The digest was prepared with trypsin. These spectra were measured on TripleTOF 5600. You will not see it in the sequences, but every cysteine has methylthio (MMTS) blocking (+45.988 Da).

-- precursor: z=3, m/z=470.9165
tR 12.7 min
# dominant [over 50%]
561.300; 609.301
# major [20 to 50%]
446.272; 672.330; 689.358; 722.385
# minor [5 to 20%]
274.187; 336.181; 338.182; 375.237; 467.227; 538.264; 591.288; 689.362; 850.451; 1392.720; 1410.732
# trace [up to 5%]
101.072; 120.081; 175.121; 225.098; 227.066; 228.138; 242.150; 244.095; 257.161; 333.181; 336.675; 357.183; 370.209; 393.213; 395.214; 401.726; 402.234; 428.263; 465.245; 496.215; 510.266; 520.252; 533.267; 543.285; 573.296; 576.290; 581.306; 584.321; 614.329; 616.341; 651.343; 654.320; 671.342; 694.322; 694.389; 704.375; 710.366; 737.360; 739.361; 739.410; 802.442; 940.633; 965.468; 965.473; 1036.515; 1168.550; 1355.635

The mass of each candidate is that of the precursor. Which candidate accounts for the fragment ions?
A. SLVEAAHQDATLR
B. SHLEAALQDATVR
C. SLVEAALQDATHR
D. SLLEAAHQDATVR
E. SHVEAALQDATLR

Option: B; peptide: SHLEAALQDATVR. Ion types: b and y; matched: 1 for A, 17 for B, 1 for C, 10 for D and 2 for E.

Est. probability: 99%
Marked peaks:
101.072,Q immonium
175.121,y1
225.098,b2
242.150,internal LQ
244.095,internal QD
257.161,y2-NH3
274.187,y2
336.181,y6-H2O^2+
336.675,y6-NH3^2+
338.182,b3
375.237,y3
393.213,y7-NH3^2+
401.726,y7^2+
428.263,y4-H2O
446.272,y4
465.245,precursor-NH3^3+
467.227,b4
510.266,a5
520.252,b5-H2O
538.264,b5
543.285,y5-H2O
561.300,y5
581.306,a6
591.288,b6-H2O
609.301,b6
671.342,y6-H2O
672.330,y6-NH3
689.358,y6
694.389,a7
704.375,b7-H2O
722.385,b7
802.442,y7
850.451,b8
965.468,b9
1036.515,b10
1410.732,precursor